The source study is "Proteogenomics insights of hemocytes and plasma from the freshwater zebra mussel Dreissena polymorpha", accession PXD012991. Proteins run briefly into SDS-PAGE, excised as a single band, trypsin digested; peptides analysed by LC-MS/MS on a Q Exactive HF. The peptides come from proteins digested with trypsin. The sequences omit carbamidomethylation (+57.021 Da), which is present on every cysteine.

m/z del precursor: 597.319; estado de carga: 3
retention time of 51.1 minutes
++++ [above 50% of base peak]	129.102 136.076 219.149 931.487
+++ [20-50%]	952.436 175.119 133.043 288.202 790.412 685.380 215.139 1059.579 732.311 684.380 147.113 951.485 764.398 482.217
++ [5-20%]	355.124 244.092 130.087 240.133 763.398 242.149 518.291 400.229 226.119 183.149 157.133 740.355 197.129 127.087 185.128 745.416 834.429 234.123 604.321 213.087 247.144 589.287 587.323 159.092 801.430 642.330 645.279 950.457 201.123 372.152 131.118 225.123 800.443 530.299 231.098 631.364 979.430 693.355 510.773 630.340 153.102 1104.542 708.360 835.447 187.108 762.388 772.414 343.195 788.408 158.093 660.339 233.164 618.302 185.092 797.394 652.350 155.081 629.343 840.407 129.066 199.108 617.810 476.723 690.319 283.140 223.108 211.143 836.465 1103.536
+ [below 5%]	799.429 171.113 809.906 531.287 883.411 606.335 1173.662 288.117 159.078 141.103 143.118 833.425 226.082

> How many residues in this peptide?
Residues: 15.

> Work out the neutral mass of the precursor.
1788.935 Da, which is the difference m/z − 1.00728 multiplied by 3.

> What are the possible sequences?
FVQDQLKGENITELR - high, 99%

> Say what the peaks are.
175.119 y1 +R | 288.202 y2 +L | 518.291 y4 +TE | 745.416 y6 +NI | 931.487 y8 +GE | 1059.579 y9 +K | 530.299 y9++ | 772.414 y13++ | 247.144 b2 +FV | 158.093 y1-NH3 | 763.398 y13-H2O++ | 799.429 b14-H2O++ | 219.149 a2 | 372.152 int(QDQ)